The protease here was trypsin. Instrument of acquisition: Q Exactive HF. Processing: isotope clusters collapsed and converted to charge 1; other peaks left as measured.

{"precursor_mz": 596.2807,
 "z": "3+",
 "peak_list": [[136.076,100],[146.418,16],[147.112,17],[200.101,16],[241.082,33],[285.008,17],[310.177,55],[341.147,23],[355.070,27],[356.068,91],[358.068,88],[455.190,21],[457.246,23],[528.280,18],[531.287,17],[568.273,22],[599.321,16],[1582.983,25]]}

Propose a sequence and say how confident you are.
NPQDIAQEEYAAFYK
Chance of being right: 0.99

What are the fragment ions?
136.076: imm. Y, 147.112: y1, 200.101: internal AQ, 310.177: y2, 341.147: internal PQD, 455.190: b4, 457.246: y3, 528.280: y4, 568.273: b5, 599.321: y5

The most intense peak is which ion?
Identity of m/z 136.076: imm. Y - the immonium ion of tyrosine.